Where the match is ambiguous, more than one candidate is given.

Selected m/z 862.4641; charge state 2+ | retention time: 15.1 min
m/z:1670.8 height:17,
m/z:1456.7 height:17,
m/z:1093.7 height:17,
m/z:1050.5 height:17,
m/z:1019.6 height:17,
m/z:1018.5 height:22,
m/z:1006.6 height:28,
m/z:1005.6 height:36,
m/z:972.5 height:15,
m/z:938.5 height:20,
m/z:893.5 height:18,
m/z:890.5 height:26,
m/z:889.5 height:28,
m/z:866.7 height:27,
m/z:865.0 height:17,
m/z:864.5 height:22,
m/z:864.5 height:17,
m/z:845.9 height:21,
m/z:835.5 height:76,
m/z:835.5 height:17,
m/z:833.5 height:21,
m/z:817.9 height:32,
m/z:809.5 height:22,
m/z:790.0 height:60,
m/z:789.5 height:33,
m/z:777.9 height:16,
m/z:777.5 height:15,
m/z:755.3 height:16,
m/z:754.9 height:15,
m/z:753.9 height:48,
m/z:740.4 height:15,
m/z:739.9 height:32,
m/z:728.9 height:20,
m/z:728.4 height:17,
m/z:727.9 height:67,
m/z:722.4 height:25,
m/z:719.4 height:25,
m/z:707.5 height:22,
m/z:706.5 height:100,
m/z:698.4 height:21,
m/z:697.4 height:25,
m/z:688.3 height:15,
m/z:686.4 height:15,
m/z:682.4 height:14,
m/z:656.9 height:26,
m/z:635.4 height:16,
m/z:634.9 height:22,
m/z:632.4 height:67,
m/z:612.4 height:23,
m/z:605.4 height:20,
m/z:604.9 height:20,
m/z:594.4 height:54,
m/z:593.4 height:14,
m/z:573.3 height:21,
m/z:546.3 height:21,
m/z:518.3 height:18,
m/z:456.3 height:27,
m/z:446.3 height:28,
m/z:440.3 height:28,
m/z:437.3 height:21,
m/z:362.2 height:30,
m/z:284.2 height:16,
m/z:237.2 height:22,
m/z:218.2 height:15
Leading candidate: GLVK[+58.0055]HLEGISDADIAK
Posterior probability: 0.75
Measured neutral mass: 1722.914 Da
Peak labels:
706.5,b6
835.5,b7
727.9,y13(2+)
632.4,y6
753.9,b14(2+)
1005.6,b9
789.5,b15(2+)
889.5,y9
446.3,y4
1006.6,b9 isotope
456.3,b4
697.4,b13(2+)
719.4,y7
634.9,y12(2+)
864.5,a8
1018.5,y10
707.5,b6 isotope
1019.6,y10 isotope
218.2,y2
777.5,y14(2+)
593.4,b5

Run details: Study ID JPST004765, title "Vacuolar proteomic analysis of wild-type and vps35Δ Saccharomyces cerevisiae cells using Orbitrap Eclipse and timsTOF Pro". organism=Saccharomyces cerevisiae. Vacuoles isolated from stationary-phase yeast cells; label-free LC-MS/MS acquired on Orbitrap Eclipse and timsTOF Pro for cross-validation. The sample: strain: BY4741; material: isolated vacuoles; genotype: vps35 deletion; time: stationary phase. Enzyme: trypsin. Fragment masses are of low resolution, good to about 0.5 m/z.